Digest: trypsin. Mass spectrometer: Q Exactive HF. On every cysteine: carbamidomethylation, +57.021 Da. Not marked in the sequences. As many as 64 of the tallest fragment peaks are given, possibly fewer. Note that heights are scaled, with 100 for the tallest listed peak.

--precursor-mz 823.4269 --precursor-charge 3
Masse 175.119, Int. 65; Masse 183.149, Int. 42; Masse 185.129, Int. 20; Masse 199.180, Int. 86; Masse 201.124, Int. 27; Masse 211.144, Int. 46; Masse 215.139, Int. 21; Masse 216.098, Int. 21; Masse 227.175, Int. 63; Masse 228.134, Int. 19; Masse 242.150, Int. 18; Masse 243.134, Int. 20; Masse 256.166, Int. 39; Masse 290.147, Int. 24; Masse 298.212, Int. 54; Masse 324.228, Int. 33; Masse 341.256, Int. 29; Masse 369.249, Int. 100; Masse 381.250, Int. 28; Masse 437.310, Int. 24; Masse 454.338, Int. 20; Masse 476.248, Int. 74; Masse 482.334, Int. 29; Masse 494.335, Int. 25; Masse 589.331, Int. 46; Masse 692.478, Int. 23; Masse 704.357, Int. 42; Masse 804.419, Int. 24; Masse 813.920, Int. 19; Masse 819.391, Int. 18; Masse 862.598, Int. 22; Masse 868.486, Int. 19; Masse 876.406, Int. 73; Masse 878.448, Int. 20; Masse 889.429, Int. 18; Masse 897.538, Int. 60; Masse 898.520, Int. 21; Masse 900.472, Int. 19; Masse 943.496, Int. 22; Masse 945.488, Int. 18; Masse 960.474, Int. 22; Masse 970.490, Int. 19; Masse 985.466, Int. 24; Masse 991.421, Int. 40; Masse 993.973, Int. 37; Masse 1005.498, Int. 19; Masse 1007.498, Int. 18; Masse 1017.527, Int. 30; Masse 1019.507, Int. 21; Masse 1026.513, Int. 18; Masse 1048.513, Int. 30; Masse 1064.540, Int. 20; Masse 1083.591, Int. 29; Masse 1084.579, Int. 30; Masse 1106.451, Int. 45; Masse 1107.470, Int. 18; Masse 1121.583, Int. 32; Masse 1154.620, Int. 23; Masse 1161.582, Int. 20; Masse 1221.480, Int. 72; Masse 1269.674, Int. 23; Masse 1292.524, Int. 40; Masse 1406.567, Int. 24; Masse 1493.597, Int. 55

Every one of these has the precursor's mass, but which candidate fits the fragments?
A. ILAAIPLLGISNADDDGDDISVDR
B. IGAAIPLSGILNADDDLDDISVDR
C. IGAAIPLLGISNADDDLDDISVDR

The answer is A. The number of matched b and y ions is 17 for A, 7 for B and 7 for C.

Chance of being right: 90%
Identified fragments: y_1 175.119, IP-CO internal 183.149, LA internal 185.129, a_2 199.180, IS internal 201.124, IP internal 211.144, b_2 227.175, LAA internal 256.166, y_2 290.147, b_3 298.212, IPL internal 324.228, a_4 341.256, b_4 369.249, PLLG internal 381.250, IPLL internal 437.310, a_5 454.338, y_4 476.248, b_5 482.334, PLLGI internal 494.335, y_5 589.331, y_6 704.357, y_7 819.391, y_8 876.406, y_19²⁺ 993.973, y_10 1106.451, y_11 1221.480, y_12 1292.524, y_13 1406.567, y_14 1493.597